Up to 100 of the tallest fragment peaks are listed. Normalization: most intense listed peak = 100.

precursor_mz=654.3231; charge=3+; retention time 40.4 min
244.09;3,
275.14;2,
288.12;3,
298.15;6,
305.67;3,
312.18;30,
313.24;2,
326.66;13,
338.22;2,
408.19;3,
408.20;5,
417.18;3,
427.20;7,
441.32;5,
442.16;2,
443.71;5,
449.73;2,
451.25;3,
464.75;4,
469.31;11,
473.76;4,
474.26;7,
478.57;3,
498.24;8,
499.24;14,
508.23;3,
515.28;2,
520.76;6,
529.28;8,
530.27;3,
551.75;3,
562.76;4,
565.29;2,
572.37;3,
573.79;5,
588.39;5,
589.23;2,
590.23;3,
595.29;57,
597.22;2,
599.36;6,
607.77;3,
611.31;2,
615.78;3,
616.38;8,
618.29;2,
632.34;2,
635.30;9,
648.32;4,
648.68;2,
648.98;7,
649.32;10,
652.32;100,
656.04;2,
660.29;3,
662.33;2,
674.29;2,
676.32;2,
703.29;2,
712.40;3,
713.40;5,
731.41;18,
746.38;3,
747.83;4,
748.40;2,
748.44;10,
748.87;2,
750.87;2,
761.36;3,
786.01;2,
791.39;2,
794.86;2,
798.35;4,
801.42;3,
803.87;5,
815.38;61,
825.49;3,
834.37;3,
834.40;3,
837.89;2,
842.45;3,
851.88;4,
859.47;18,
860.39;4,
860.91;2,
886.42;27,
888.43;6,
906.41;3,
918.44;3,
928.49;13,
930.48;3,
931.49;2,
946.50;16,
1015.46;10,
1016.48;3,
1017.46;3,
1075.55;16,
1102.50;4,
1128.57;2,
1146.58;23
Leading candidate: KINLFDQSEAYGPADHR
How sure: firm, 99%
PTMs: none; Chemical formula: C86H129N25O28; Share of listed intensity explained: 73%; Bonds covered: 13 of 16; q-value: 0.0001; Residues the ladder does not order: K1-I2, N3-L4, H16-R17
What each peak is:
m/z 244.09: int(DQ)
m/z 288.12: int(SEA)
m/z 298.15: y5(2+)
m/z 312.18: y2
m/z 326.66: y6(2+)
m/z 338.22: b3-H2O
m/z 408.20: y7(2+)
m/z 427.20: y3
m/z 441.32: a4
m/z 443.71: y8(2+)
m/z 464.75: b8-H2O(2+)
m/z 469.31: b4
m/z 473.76: b8(2+)
m/z 498.24: y4
m/z 529.28: b9-H2O(2+)
m/z 551.75: y10(2+)
m/z 573.79: b10(2+)
m/z 588.39: a5
m/z 595.29: y5
m/z 599.36: b5-NH3
m/z 615.78: y11(2+)
m/z 616.38: b5
m/z 635.30: y6-NH3
m/z 648.32: prec-H2O(3+)
m/z 652.32: y6
m/z 713.40: b6-H2O
m/z 731.41: b6
m/z 794.86: y14-NH3(2+)
m/z 798.35: y7-NH3
m/z 815.38: y7
m/z 842.45: b7-NH3
m/z 851.88: y15-NH3(2+)
m/z 859.47: b7
m/z 860.39: y15(2+)
m/z 886.42: y8
m/z 928.49: b8-H2O
m/z 946.50: b8
m/z 1015.46: y9
m/z 1075.55: b9
m/z 1102.50: y10
m/z 1128.57: b10-H2O
m/z 1146.58: b10

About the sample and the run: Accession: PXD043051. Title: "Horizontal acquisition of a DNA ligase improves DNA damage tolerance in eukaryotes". The sample is from Adineta vaga. Sample details: material: whole animal soluble protein extract. Enzyme: trypsin. MS/MS acquired on timsTOF Pro.